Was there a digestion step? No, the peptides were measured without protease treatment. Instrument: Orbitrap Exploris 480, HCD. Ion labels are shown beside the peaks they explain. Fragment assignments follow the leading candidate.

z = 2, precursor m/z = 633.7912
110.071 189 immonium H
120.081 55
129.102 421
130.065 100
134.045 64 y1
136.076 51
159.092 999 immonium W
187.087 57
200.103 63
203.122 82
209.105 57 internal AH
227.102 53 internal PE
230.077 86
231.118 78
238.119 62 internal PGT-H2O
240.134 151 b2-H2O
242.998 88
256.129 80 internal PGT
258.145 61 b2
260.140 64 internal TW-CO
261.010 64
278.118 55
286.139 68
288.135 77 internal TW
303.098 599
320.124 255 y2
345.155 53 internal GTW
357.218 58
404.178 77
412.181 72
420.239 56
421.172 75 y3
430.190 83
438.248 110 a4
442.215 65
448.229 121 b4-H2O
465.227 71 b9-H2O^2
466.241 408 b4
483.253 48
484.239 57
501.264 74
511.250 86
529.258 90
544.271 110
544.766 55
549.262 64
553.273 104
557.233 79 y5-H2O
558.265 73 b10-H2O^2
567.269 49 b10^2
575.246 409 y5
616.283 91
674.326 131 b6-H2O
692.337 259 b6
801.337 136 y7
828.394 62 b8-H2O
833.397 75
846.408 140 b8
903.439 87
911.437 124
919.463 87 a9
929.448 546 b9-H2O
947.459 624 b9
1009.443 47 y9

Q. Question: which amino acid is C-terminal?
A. Aspartate [D].

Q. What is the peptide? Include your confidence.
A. EKAHPEPGTWD, 99%

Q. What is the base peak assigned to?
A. The peak at m/z 159.092 comes from immonium W, that is, the immonium ion of tryptophan.